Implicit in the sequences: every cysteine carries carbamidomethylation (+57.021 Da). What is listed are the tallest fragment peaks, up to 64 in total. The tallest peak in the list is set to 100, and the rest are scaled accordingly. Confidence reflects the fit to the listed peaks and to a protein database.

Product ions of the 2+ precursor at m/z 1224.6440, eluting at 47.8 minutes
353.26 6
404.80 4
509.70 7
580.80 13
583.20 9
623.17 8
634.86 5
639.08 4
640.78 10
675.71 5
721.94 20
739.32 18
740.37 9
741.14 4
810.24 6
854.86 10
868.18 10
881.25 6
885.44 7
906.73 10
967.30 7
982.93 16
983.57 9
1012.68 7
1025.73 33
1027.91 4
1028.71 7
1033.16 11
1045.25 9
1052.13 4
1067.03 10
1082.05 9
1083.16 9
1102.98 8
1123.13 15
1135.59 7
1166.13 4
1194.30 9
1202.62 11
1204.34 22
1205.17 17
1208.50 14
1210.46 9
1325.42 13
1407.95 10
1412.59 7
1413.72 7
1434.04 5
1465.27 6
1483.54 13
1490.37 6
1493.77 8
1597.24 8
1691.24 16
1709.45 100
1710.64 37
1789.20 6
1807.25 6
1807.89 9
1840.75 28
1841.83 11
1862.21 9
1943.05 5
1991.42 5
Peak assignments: y7 (885.44) | y11 (1325.42) | y12 (1412.59) | y13 (1483.54) | y15 (1709.45) | y16 (1840.75) | y18(2+) (1025.73) | b7 (739.32) | y7-17 (868.18) | y10-18 (1208.50) | y21-18(2+) (1166.13) | b12-18 (1204.34) | b7 iso1 (740.37) | b12-18 iso1 (1205.17) | y12 iso1 (1413.72) | y15 iso1 (1710.64) | y16 iso1 (1841.83)
Proposed peptides:
* VANLPIMPEASVPDEIWQVDPK - 90%
PTMs: none
Molecular formula: C111H174N26O34S
Protein's organism: Trichococcus patagoniensis
Order taken from the database: V1-L4, P5-I6, P8-E9, V12-E15, I16-K22

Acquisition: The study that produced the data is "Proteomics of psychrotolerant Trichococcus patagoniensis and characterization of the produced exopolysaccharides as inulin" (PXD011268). The sample material stems from Trichococcus patagoniensis. The study examines cold adaptation in the psychrotolerant bacterium Trichococcus patagoniensis, which grows best at 30 °C but can grow below 0 °C and produces exopolysaccharide in the cold. Proteomes of cells grown at 0 °C and 30 °C were compared in quadruplicate cultures. Each sample was split into 4 gel slices, and the exopolysaccharide was characterised. The sample: strain: DSM 18806T; material: cells; treatment: growth at 30 °C; extract: French press lysate, in-gel tryptic digest; fraction: gel slice c. The peptides come from proteins digested with trypsin. Instrument: LTQ Orbitrap (fragmentation by CID). Expect fragment mass errors of up to 0.5 m/z.